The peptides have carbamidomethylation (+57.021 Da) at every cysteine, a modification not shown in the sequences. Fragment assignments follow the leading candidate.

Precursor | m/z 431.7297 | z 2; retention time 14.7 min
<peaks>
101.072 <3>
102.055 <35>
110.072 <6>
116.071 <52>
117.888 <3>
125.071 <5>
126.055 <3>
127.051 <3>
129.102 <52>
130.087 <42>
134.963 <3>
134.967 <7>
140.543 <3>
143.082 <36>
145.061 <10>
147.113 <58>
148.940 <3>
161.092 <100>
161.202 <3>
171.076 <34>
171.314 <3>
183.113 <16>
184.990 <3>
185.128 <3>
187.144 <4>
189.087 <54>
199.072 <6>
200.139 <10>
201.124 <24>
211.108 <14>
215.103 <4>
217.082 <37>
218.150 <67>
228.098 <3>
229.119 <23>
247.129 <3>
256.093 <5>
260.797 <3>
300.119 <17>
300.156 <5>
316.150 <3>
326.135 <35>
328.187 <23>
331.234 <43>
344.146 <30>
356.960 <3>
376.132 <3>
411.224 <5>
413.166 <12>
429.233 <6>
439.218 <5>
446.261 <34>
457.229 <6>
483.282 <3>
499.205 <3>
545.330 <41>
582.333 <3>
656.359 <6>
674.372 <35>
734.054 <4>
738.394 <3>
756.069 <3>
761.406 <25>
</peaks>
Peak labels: {"147.113": "y1", "218.150": "y2", "331.234": "y3", "446.261": "y4", "545.330": "y5", "674.372": "y6", "761.406": "y7", "189.087": "b2", "129.102": "y1-H2O", "130.087": "y1-NH3", "200.139": "y2-H2O", "201.124": "y2-NH3", "429.233": "y4-NH3", "656.359": "y6-H2O", "171.076": "b2-H2O", "300.119": "b3-H2O", "161.092": "a2", "185.128": "internal LA", "199.072": "internal SE-H2O", "211.108": "internal EV-H2O", "215.103": "internal VD", "217.082": "internal SE", "229.119": "internal EV", "300.156": "internal DLA", "316.150": "internal SEV", "326.135": "internal EVD-H2O", "328.187": "internal VDL", "344.146": "internal EVD", "457.229": "internal EVDL", "102.055": "imm(E)"}
Rank 1: TSEVDLAK
Posterior probability: 99%
PTMs: none; Formula: C36H63N9O15; Calculated mass: 861.4444 Da; Precursor error: +0.6 ppm; Explained intensity: 79%; Cleavages seen: 7 of 7; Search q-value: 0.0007; From protein: Programmed cell death 6-interacting protein (Pdcd6ip, Q9WU78); Location: 12-19; Residues whose order the peaks leave open: none

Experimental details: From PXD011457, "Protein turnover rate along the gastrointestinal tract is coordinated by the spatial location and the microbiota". The biological source of the sample is Mus musculus. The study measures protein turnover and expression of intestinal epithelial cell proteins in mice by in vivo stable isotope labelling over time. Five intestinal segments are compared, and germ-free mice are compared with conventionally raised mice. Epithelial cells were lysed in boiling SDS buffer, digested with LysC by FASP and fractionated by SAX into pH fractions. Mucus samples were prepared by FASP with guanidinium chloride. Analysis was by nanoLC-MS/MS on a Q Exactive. Experimental condition: treatment: germ-free. Fragmentation mode: HCD.